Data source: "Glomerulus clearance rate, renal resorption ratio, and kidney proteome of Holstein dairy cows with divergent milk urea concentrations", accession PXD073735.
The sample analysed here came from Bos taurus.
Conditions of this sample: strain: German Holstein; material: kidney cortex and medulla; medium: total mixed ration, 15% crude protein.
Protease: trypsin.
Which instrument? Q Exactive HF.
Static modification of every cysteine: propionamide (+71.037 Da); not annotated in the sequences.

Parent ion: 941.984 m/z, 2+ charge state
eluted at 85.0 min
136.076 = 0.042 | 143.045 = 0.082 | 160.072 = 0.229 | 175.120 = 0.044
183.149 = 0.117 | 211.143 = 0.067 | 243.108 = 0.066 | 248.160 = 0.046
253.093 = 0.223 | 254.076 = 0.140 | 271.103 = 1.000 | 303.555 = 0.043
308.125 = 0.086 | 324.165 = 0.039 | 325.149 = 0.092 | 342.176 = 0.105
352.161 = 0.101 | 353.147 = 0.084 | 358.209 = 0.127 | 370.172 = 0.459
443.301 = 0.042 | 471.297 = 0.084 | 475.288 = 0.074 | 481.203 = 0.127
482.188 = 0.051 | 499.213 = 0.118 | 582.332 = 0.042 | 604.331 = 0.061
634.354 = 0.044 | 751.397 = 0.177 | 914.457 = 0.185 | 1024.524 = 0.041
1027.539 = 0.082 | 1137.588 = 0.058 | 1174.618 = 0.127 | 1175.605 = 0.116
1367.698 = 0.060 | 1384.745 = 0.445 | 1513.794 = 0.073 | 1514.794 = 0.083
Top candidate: (+27.99)-NQVEPIFLYFENLTK (doubtful)
Annotated peaks: imm(Y) = 136.076, b1 = 143.045, internal PI-CO = 183.149, internal PI = 211.143, a2 = 243.108, y2 = 248.160, b2-H2O = 253.093, b2-NH3 = 254.076, b2 = 271.103, a3 = 342.176, b3-H2O = 352.161, b3-NH3 = 353.147, internal PIF = 358.209, b3 = 370.172, internal PIFL = 471.297, y4 = 475.288, b4-H2O = 481.203, b4-NH3 = 482.188, b4 = 499.213, y5 = 604.331, internal PIFLY = 634.354, y6 = 751.397, y7 = 914.457, y8 = 1027.539, y9 = 1174.618, y11 = 1384.745, y12 = 1513.794, y12 isotope = 1514.794